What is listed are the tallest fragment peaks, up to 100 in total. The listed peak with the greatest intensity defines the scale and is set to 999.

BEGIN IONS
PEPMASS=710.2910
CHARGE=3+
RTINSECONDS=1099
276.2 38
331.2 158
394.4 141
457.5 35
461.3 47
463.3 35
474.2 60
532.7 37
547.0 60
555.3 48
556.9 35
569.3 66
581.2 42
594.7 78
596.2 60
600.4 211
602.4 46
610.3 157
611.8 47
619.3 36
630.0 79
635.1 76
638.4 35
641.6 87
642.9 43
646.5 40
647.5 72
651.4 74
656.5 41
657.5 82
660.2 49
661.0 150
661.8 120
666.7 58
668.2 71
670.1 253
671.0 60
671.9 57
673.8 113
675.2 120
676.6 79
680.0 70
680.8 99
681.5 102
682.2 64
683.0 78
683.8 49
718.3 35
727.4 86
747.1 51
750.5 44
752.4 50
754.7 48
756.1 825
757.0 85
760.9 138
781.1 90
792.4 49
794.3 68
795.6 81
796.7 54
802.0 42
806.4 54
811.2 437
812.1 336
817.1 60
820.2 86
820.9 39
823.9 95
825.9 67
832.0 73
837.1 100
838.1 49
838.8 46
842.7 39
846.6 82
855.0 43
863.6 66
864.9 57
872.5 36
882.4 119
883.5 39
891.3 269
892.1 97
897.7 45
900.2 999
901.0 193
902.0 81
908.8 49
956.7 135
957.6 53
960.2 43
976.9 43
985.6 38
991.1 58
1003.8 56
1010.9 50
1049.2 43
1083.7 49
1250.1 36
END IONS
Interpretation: C(+57.02)GIC(+57.02)QGDGSSC(+57.02)THVTGNYR
Match probability: 99%
Molecular formula: C82H129N29O32S3
Theoretical neutral mass: 2127.8521 Da
Share of listed intensity explained: 38%
Backbone bonds with an ion: 9 of 18
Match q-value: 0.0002
Protein match: ADAMTS-like protein 2 (ADAMTSL2, Q86TH1)
Position in protein: 203-221
Taxon: Homo sapiens
Residues whose order the peaks leave open: C1-G2, C4-Q5, S9-T12, H13-V14, G16-R19
Annotation: 331.2 [b3], 600.4 [y16³⁺], 610.3 [y5], 619.3 [b5], 641.6 [y11²⁺], 661.0 [y12-H2O²⁺], 670.1 [y12²⁺], 727.4 [y13²⁺], 756.1 [y14²⁺], 811.2 [b15²⁺], 820.2 [y15²⁺ or a8], 846.6 [y7], 900.2 [y16²⁺], 956.7 [y17²⁺]

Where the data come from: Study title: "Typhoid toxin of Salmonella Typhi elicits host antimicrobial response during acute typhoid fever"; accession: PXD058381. Taxon: Homo sapiens. Recorded for this sample: material: blood plasma, immunodepleted of 14 abundant proteins. Cleavage enzyme: trypsin. Peptides were fragmented with CID and the spectra were recorded on LTQ Orbitrap Elite. The fragment scans are low resolution (about ±0.5 m/z).